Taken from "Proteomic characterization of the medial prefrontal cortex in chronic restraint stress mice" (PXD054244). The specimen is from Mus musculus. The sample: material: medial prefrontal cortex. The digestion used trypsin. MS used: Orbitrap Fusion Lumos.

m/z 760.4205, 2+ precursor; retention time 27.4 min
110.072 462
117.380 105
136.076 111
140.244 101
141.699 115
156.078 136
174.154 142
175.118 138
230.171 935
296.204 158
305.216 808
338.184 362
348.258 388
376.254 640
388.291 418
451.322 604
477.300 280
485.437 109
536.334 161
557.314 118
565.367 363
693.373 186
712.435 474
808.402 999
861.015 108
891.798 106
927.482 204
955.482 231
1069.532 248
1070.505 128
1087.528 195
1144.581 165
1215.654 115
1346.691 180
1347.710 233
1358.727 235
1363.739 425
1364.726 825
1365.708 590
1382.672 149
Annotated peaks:
305.216 tag ion
348.258 a1
376.254 b1
451.322 y1
477.300 b2
536.334 a3
565.367 y2
693.373 b4
712.435 y3
808.402 b5
927.482 a6
955.482 b6
1069.532 b7
1144.581 y7
Candidate sequences:
* (tmtpro)-ATSEDFNK(tmtpro): secure, 99%
Modified residues: a TMTpro tag on the N-terminus and a TMTpro tag on K8
Elemental formula: C54[13C]14H108N12[15N]4O22
Precursor mass error: +5.9 ppm
Explained intensity: 46%
Bond coverage: 6 of 7
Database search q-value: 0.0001
Protein match: Engulfment and cell motility protein 1 (Elmo1, Q8BPU7)
Residues: 472-479
Organism: Mus musculus